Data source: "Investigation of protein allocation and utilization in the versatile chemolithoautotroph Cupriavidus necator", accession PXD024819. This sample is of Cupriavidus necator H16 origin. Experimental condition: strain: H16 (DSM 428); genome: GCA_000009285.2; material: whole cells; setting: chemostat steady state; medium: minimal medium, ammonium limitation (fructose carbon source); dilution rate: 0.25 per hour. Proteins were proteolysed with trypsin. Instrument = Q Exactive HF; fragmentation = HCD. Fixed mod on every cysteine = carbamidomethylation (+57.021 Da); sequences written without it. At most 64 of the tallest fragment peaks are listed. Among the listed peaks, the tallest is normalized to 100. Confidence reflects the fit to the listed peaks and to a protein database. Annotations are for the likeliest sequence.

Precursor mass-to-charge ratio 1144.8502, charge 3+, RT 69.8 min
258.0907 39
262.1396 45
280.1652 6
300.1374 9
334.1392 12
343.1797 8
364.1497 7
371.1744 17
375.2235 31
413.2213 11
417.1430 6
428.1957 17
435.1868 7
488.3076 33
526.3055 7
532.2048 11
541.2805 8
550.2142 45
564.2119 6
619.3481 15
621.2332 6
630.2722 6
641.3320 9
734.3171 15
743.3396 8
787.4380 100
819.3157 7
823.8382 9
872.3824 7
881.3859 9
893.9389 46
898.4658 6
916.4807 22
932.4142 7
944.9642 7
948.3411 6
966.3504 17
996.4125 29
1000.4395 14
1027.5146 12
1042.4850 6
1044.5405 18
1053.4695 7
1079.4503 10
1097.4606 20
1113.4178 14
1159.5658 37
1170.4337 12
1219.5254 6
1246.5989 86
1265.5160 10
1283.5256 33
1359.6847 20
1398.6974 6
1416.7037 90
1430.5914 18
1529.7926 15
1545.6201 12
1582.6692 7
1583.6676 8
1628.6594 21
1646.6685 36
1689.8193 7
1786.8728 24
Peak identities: y2 = 262.1396 | y3 = 375.2235 | y4 = 488.3076 | y5 = 619.3481 | y7 = 787.4380 | y8 = 916.4807 | y9 = 1044.5405 | y10 = 1159.5658 | y11 = 1246.5989 | y12 = 1359.6847 | y13 = 1416.7037 | y14 = 1529.7926 | y15 = 1689.8193 | y16 = 1786.8728 | y16(2+) = 893.9389 | b3 = 334.1392 | b4 = 435.1868 | b5 = 550.2142 | b8 = 819.3157 | b9 = 966.3504 | b10 = 1113.4178 | b11 = 1170.4337 | b12 = 1283.5256 | b13 = 1430.5914 | b14 = 1545.6201 | b15 = 1646.6685 | y8-H2O = 898.4658 | y9-NH3 = 1027.5146 | y13-H2O = 1398.6974 | b5-H2O = 532.2048 | b9-H2O = 948.3411 | b12-CH4SO = 1219.5254 | b12-H2O = 1265.5160 | b15-CH4SO = 1582.6692 | b15-H2O = 1628.6594 | int PC = 258.0907 | int PAM = 300.1374 | int FDT = 364.1497 | int PCI = 371.1744 | int PAML = 413.2213 | int PN[Deamidated]GM[Oxidation] = 417.1430 | int PCIG = 428.1957 | int PAMLI = 526.3055 | int PCIGL = 541.2805 | int PN[Deamidated]GM[Oxidation]F = 564.2119 | int PN[Deamidated]GM[Oxidation]FG = 621.2332 | int PAMLID = 641.3320 | b15-CH4SO+i = 1583.6676
Best match: FGETDPN[Deamidated]GM[Oxidation]FGLFDTPCIGLSDQEPAMLIDK, fairly high
Theoretical neutral mass: 3431.5247 Da
Precursor mass error: +1.2 ppm
Share of listed intensity explained: 86%
Bond coverage: 24 of 30
Source protein: NAD-reducing hydrogenase HoxS subunit alpha (hoxF, P22317)
Location: 100-130
Measured neutral mass: 3431.529 Da